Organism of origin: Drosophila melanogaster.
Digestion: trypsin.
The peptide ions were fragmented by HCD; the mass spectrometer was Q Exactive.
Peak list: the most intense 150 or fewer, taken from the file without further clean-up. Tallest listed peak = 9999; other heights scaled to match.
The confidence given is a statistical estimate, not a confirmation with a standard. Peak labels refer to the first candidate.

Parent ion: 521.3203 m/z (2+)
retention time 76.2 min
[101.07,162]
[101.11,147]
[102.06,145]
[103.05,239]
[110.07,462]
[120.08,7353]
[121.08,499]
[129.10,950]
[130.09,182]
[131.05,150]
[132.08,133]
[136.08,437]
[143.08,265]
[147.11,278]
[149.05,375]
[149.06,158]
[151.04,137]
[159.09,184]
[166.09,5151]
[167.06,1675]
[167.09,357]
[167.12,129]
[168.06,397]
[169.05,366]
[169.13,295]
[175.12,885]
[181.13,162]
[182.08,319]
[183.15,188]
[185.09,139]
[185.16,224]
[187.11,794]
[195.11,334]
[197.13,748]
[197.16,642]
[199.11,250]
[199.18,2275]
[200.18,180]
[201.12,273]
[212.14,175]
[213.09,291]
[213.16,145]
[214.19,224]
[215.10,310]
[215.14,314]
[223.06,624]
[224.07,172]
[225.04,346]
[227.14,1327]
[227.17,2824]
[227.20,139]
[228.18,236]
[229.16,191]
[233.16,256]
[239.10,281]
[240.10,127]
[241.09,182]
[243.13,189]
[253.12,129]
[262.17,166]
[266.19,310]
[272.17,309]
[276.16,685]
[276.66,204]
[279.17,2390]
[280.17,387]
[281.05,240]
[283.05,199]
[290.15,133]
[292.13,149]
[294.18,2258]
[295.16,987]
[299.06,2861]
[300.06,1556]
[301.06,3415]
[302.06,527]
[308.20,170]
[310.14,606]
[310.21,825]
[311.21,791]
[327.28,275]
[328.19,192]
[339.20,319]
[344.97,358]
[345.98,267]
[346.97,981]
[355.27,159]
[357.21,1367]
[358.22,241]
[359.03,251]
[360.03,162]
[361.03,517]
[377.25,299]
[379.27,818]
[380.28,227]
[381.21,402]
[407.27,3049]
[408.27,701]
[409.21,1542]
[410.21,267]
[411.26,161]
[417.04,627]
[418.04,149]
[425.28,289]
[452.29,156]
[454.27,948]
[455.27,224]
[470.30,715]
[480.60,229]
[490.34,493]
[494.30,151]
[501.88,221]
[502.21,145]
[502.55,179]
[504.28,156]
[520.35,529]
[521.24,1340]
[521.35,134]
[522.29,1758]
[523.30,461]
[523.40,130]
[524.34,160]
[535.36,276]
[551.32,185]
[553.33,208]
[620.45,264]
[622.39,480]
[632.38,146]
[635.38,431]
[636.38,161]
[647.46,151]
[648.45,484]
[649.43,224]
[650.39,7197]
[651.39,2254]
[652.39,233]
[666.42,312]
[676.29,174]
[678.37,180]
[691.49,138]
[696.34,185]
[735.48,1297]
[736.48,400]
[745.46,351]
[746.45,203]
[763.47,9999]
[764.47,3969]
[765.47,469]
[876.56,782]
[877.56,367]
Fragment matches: y1 +F = 166.09, y2 +I = 279.17, b3 +KID = 357.21, b4 +P = 454.27, b5 +P = 551.32, b5^2 = 276.16, b6 +V = 650.39, b7 +I = 763.47, b8 +I = 876.56, b3-H2O = 339.20, b6-H2O = 632.38, b7-H2O = 745.46, a1 = 101.11, a2 = 214.19, a6 = 622.39, a7 = 735.48, PP-CO internal = 167.12, PV-CO internal = 169.13, DP-CO internal = 185.09, VI-CO internal = 185.16, PP internal = 195.11, PV internal = 197.13, II-CO internal = 199.18, DP internal = 213.09, VI internal = 213.16, II internal = 227.17, PPV internal = 294.18, DPP internal = 310.14, PVI internal = 310.21, PPVI internal = 407.27, DPPV internal = 409.21, PPVII internal = 520.35, immonium F = 120.08, immonium F iso1 = 121.08, y1 iso1 = 167.09, II-CO internal iso1 = 200.18, II internal iso1 = 228.18, b5^2 iso1 = 276.66, y2 iso1 = 280.17, b3 iso1 = 358.22, PPVI internal iso1 = 408.27, DPPV internal iso1 = 410.21, b4 iso1 = 455.27, PPVII internal iso1 = 521.35, b6 iso1 = 651.39, b6 iso2 = 652.39, a7 iso1 = 736.48, b7 iso1 = 764.47, b7 iso2 = 765.47, b8 iso1 = 877.56
Ranking:
1. KIDPPVIIF	99%
Mods: none; Elemental formula: C52H84N10O12; Calculated mass: 1040.6270 Da; Intensity explained: 61%; Backbone bonds with an ion: 6 of 8; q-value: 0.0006; Observed mass: 1040.626 Da